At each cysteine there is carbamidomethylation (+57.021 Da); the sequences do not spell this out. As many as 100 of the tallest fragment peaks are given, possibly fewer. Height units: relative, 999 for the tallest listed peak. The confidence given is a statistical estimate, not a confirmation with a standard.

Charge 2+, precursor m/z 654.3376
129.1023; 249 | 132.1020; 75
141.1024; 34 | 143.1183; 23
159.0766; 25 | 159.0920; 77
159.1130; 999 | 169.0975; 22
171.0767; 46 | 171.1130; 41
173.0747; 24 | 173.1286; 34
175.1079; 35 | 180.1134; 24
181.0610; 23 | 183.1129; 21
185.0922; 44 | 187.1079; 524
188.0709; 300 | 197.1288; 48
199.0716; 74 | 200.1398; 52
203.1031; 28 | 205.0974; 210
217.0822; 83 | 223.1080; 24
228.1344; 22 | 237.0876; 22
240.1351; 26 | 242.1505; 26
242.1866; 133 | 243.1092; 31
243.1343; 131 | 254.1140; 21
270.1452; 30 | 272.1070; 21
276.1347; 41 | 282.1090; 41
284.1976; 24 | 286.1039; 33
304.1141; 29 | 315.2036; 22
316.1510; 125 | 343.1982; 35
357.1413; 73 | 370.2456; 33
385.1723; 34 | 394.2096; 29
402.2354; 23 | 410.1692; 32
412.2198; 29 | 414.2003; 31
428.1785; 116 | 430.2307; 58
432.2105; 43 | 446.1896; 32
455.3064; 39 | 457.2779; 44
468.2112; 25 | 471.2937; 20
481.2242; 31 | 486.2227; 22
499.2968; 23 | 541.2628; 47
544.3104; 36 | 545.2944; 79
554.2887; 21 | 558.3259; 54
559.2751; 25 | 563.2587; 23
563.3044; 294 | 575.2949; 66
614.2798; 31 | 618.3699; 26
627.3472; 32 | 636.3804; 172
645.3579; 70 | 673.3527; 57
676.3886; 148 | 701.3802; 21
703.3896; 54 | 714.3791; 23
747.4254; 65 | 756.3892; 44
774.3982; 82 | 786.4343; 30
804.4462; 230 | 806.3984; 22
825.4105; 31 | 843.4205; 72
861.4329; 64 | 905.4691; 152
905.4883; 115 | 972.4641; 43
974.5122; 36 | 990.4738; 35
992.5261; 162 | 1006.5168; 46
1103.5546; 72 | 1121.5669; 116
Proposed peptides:
1. SVESTGALKSSEL (confidence 0.99)
Modified residues: none | Elemental formula: C54H94N14O23 | Calculated monoisotopic mass: 1306.6616 Da | Precursor error: -0.7 ppm | Share of listed intensity explained: 52% | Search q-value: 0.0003 | From protein: DNA-directed RNA polymerases I and III subunit RPAC1 (rpac-40, Q9UAY9) | Location: 330-342 | Species: Caenorhabditis elegans | Order not fixed by the main ion series: S1-V2, K9-E12
Fragment annotation: 159.1130 -> a2 | 187.1079 -> b2 | 563.3044 -> y5 | 804.4462 -> y8 | 992.5261 -> y10 | 676.3886 -> y6 | 242.1866 -> internal LK | 243.1343 -> y2-H2O | 316.1510 -> b3 | 1121.5669 -> y11 | 905.4883 -> y9 | 217.0822 -> internal ES | 545.2944 -> y5-H2O | 132.1020 -> y1 | 199.0716 -> internal ES-H2O | 1103.5546 -> y11-H2O | 747.4254 -> y7 | 432.2105 -> internal KSSE | 974.5122 -> y10-H2O | 343.1982 -> internal TGAL | 385.1723 -> b4-H2O | 370.2456 -> internal GALK | 286.1039 -> internal SSE-H2O | 614.2798 -> b7-H2O | 786.4343 -> y8-H2O | 304.1141 -> internal SSE | 394.2096 -> y8-NH3++ | 242.1505 -> internal GAL | 159.0766 -> internal TG | 169.0975 -> b2-H2O | 486.2227 -> b5-H2O

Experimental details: Sampled organism(s): Caenorhabditis elegans. Sample conditions: strain: syp-4::ha(ie29); gfp::cosa-1(meIs8); genotype: HA-tagged SYP-4, GFP-tagged COSA-1; material: meiotic nuclei from germline; time: young adult (48 hours after L1); medium: peptone-enriched nematode growth medium with E. coli OP50; treatment: bait: anti-HA antibody (SYP-4::HA); extract: anti-HA immunoprecipitation, in-gel digestion. Proteins were digested with chymotrypsin.